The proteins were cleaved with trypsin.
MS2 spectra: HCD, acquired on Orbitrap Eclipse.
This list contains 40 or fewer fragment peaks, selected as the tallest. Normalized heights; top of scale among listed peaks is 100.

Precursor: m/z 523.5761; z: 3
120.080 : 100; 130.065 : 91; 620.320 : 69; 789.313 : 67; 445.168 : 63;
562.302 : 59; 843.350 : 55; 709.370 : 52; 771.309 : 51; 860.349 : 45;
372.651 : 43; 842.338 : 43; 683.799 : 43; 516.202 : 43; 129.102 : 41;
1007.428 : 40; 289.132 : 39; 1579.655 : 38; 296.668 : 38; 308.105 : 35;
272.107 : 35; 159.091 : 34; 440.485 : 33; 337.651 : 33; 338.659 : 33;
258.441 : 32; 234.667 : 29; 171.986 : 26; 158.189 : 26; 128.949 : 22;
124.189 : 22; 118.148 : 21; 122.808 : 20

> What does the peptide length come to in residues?
It contains 13 residues.

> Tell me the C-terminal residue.
A (alanine).

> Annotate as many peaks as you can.
y5 (562.302), y6 (709.370), b2 (308.105), b3 (445.168), b4 (516.202), b6 (789.313), b7 (860.349), b8 (1007.428), b11^2 (683.799), b6-H2O (771.309), b7-H2O (842.338), internal C[+57.0215]K (289.132), F immonium (120.080), W immonium (159.091)

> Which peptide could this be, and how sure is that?
C[+57.0215]FHAWSAFC[+57.0215]KALA
Confidence: 99%

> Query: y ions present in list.
y5 and y6.

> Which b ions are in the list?
b2, b3, b4, b6, b7, b8 and b11.